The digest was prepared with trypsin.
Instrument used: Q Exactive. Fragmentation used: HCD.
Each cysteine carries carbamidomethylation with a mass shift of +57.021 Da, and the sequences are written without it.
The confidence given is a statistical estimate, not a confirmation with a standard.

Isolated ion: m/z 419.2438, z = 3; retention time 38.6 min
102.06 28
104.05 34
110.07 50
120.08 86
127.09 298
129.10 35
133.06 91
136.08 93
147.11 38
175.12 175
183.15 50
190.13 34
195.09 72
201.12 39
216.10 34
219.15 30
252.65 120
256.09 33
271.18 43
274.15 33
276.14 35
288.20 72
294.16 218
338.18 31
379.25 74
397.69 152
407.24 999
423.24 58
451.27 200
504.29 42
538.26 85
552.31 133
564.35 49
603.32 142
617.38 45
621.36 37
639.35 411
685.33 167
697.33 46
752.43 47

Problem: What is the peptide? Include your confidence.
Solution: HGVIPLSTYLR [secure, 99%]

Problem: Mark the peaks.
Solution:
* 407.24 = b4
* 639.35 = y5
* 294.16 = b3
* 451.27 = y3
* 175.12 = y1
* 552.31 = y4
* 252.65 = b5(2+)
* 136.08 = imm Y
* 379.25 = a4
* 288.20 = y2
* 195.09 = b2
* 110.07 = imm H
* 752.43 = y6
* 617.38 = b6
* 271.18 = y2-17
* 504.29 = b5
* 201.12 = internal LS
* 276.14 = b3-18

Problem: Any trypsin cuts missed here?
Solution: Zero missed sites.